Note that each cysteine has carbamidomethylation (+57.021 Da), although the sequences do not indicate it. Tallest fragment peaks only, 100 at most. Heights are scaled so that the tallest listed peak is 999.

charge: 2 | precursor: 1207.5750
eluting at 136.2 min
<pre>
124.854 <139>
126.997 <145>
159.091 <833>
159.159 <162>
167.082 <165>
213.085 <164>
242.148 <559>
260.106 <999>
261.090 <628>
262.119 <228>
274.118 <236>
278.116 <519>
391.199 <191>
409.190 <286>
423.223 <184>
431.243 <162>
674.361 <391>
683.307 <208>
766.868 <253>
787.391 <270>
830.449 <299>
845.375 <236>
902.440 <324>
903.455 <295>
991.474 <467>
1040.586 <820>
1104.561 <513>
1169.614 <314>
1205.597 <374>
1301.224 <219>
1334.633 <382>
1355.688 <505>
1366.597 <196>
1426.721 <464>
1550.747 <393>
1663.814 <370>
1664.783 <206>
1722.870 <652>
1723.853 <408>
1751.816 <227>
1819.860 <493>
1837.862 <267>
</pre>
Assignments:
| m/z | ion |
|---|---|
| 278.116 | y(2) +QM |
| 391.199 | y(3) +I |
| 787.391 | b(7) |
| 991.474 | b(9) +GF |
| 1104.561 | b(10) +L |
| 1205.597 | b(11) +T |
| 1334.633 | b(12) +E |
| 1550.747 | b(14) +SE |
| 1663.814 | b(15) +L |
| 1837.862 | b(17) +SS |
| 260.106 | y(2)-H2O |
| 261.090 | y(2)-NH3 |
| 766.868 | b(14)-H2O++ |
| 1819.860 | b(17)-H2O |
| 159.091 | immonium W |
Peptide call: KIDLDSDGFLTESELSSWIQM
Confidence: 99%
Elemental formula: C106H164N24O38S
Precursor mass error: -0.2 ppm
Explained intensity: 46%
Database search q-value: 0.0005
Protein match: Reticulocalbin-2 (RCN2, Q14257)
Taxon: Homo sapiens
Precursor neutral mass: 2413.135 Da
Cleavage: one end was not made by the enzyme
Residues whose order the peaks leave open: K1-D7, G8-F9, S13-E14, Q20-M21

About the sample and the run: The sample is from Homo sapiens. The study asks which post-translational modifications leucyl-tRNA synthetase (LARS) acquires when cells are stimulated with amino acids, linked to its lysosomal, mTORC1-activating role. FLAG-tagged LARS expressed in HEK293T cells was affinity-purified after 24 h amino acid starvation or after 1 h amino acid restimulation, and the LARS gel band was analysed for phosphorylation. Sample details: strain: HEK293T; material: cells; genotype: overexpression of FLAG-tagged LARS; extract: anti-FLAG affinity purification, in-gel digest of LARS band. Digestion protease: trypsin. MS used: Orbitrap Eclipse.